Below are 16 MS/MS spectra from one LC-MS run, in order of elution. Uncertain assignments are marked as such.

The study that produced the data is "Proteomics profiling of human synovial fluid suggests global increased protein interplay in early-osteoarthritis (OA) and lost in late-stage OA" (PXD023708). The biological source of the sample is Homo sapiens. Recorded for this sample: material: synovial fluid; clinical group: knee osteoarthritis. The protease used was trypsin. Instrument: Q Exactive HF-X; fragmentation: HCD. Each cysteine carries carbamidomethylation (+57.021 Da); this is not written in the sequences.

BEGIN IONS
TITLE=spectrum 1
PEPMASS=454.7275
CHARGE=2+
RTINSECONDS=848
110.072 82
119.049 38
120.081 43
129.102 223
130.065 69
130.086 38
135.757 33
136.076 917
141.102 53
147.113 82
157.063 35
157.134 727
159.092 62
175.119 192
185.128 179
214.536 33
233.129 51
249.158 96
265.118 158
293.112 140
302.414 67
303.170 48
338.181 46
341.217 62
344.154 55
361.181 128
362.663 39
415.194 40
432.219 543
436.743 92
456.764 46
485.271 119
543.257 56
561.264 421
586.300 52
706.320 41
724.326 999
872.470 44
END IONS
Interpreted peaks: 175.119 y1 +R, 361.181 y3 +GE, 432.219 y4 +A, 561.264 y5 +E, 724.326 y6 +Y, 362.663 y6^2, 185.128 b2 +AL, 344.154 y3-17, 415.194 y4-17, 543.257 y5-18, 706.320 y6-18, 157.134 a2, 265.118 int(YE-28), 293.112 int(YE), 136.076 imm Y
Proposed sequence: ALYEAGER
Conf.: strong, 90%

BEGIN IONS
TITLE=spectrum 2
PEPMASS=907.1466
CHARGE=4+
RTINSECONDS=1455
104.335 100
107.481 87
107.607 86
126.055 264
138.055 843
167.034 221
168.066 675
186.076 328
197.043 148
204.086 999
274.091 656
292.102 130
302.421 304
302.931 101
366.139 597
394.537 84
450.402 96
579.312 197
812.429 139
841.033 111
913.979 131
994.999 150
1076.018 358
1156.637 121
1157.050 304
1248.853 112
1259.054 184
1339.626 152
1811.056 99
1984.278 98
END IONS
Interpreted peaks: none made
Proposed sequence: no reliable match

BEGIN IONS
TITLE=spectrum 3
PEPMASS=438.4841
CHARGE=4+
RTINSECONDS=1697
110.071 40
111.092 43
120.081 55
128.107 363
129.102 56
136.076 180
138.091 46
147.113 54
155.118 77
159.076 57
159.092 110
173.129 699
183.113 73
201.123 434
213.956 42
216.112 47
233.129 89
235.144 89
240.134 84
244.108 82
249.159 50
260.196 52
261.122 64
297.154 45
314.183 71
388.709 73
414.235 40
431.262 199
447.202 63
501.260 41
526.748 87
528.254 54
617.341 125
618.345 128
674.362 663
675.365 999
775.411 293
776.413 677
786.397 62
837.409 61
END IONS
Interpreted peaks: none made
Proposed sequence: no confident match

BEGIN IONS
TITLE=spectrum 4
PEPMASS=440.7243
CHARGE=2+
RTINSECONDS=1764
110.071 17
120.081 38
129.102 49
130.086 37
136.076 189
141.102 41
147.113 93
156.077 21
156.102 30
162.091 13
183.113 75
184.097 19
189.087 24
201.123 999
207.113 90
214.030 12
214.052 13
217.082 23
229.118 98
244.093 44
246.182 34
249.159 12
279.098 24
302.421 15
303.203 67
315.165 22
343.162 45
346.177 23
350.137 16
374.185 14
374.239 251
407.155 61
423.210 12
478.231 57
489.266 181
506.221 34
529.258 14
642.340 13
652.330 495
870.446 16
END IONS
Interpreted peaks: 147.113 y1 +K, 246.182 y2 +V, 303.203 y3 +G, 374.239 y4 +A, 489.266 y5 +D, 652.330 y6 +Y, 229.118 b2 +DL, 129.102 y1-18, 130.086 y1-17, 201.123 a2, 244.093 int(DAG), 279.098 int(YD), 343.162 int(DAGV), 350.137 int(YDA), 407.155 int(YDAG), 136.076 imm Y
Proposed sequence: DLYDAGVK
Conf.: very strong, 98%

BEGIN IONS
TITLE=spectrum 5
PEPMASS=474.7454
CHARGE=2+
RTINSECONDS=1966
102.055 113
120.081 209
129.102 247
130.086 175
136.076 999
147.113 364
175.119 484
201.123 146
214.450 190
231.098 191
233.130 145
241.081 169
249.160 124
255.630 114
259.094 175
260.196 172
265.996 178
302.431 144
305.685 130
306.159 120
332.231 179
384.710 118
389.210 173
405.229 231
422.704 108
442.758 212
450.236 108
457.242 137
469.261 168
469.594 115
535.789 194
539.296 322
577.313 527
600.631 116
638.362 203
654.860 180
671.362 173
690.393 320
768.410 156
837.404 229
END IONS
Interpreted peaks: 175.119 y1 +R, 306.159 y2 +M, 405.229 y3 +V, 577.313 y5 +TA, 690.393 y6 +L, 259.094 b2 +EE, 241.081 b2-18, 102.055 a1, 231.098 a2
Proposed sequence: EELTAVMR
Conf.: strong, 85%

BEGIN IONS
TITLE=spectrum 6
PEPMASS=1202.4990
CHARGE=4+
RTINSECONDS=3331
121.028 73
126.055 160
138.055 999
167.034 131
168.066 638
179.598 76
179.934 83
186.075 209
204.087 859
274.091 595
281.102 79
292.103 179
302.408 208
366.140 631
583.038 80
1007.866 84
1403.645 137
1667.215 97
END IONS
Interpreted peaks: none made
Proposed sequence: unknown

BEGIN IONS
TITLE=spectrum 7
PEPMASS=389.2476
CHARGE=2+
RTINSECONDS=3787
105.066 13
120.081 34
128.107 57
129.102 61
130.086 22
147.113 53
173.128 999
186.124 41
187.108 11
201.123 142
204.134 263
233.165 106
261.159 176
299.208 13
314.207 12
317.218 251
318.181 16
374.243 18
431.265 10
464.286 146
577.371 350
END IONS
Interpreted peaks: 147.113 y1 +K, 204.134 y2 +G, 317.218 y3 +L, 464.286 y4 +F, 577.371 y5 +L, 201.123 b2 +SI, 314.207 b3 +L, 129.102 y1-18, 130.086 y1-17, 186.124 y2-18, 187.108 y2-17, 299.208 y3-18, 173.128 a2, 233.165 int(LF-28), 261.159 int(LF), 318.181 int(FLG), 374.243 int(ILF), 431.265 int(LFLG), 120.081 imm F
Proposed sequence: SILFLGK
Conf.: strong, 85%

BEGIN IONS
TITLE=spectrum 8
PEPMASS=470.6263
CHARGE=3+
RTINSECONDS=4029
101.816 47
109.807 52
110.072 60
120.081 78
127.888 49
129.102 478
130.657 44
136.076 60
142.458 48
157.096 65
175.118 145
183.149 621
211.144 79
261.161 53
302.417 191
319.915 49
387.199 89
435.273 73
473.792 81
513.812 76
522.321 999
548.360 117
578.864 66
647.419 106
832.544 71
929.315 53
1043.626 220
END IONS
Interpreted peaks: none made
Proposed sequence: no peptide assigned

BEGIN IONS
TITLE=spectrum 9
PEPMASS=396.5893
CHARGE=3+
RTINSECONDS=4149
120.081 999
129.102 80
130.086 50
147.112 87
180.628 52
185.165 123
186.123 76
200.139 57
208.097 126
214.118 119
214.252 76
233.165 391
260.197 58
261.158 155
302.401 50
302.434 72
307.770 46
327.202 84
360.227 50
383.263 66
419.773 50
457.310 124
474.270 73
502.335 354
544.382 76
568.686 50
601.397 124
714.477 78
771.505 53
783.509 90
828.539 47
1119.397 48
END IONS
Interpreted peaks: 147.112 y1 +K, 601.397 y5, 714.477 y6 +I, 771.505 y7 +G, 261.158 b2 +LF, 360.227 b3 +V, 474.270 b5 +GG, 129.102 y1-18, 130.086 y1-17, 233.165 a2, 214.118 int(VGG), 327.202 int(PKT), 120.081 imm F
Proposed sequence: LFVGGIPKTKK
Conf.: strong, 95%

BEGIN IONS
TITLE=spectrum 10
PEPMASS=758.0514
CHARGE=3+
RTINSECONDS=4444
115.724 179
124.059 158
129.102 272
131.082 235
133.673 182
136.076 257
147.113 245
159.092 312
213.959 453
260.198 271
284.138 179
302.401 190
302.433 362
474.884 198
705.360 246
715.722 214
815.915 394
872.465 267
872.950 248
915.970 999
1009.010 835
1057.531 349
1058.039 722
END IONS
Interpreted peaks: none made
Proposed sequence: no peptide assigned

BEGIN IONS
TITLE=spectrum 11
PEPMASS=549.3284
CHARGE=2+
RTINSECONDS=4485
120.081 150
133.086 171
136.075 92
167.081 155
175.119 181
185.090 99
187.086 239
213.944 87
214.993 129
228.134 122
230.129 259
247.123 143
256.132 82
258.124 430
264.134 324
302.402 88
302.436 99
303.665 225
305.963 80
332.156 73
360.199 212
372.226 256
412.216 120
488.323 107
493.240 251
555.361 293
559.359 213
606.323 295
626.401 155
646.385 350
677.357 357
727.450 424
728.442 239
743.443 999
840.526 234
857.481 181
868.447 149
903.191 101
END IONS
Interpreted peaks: 175.119 y1 +R, 555.361 y5, 626.401 y6 +A, 727.450 y7 +T, 840.526 y8 +I, 258.124 b2 +AW, 230.129 a2
Proposed sequence: AWITAPVALR
Conf.: strong, 90%

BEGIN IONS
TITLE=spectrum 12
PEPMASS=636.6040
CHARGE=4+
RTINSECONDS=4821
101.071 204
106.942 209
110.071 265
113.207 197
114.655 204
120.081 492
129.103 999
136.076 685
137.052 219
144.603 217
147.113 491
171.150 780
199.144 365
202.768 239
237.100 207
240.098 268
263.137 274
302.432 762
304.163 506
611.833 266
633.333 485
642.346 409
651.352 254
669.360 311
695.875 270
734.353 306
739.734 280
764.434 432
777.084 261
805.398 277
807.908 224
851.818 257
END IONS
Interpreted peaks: none made
Proposed sequence: not identified

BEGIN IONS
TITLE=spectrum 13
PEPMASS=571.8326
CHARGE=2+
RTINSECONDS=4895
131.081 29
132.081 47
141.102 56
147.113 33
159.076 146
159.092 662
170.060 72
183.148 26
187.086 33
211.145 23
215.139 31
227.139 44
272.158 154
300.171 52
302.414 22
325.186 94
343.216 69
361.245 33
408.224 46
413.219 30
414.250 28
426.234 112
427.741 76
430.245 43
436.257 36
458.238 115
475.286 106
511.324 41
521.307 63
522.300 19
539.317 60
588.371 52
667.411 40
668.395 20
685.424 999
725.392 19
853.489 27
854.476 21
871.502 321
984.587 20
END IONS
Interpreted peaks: 147.113 y1 +K, 361.245 y3 +TL, 211.145 b2 +LP, 521.307 b5 +VNP, 408.224 y7-18^2, 183.148 a2
Proposed sequence: LPVNPNFTLK
Conf.: very weak, 25%

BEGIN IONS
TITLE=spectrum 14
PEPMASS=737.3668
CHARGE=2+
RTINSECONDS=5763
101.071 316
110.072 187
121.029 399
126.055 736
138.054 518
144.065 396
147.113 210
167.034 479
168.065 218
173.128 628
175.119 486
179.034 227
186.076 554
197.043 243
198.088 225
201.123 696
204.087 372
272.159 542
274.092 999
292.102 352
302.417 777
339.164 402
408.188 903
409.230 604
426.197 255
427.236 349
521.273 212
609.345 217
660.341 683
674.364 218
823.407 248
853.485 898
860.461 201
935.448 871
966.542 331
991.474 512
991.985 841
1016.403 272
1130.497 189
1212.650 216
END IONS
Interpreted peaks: 147.113 y1 +K, 674.364 y6, 935.448 y8 +TC, 339.164 b3 +[Gln->pyro-Glu]-QVQ, 426.197 b4 +S, 408.188 b4-18, 521.273 b5-18, 101.071 imm Q
Proposed sequence: [Gln->pyro-Glu]-QVQSLTCEVDALK
Conf.: moderate, 80%

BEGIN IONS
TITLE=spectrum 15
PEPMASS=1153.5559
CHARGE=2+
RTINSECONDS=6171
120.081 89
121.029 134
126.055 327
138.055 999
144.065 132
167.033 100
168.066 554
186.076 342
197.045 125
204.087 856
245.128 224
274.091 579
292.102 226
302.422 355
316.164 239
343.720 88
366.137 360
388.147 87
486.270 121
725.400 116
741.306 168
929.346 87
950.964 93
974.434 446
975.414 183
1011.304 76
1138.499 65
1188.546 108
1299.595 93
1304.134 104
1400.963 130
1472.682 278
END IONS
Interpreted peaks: 974.434 y8, 1188.546 y10 +TL, 1472.682 y13 +GVQ, 950.964 y17^2, 1299.595 y11-17, 388.147 b3-18, 120.081 imm F
Proposed sequence: EEFPFALGVQTLPQTCDEPK
Conf.: weak, 60%

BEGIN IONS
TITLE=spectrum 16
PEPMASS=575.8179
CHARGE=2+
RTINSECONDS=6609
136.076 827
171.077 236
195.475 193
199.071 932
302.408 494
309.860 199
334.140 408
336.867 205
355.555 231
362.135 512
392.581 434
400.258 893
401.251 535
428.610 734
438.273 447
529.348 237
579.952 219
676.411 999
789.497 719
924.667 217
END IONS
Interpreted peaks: 529.348 y4, 676.411 y5 +F, 789.497 y6 +I, 362.135 b3 +TME, 334.140 a3
Proposed sequence: TMEIFQLLR
Conf.: moderate, 70%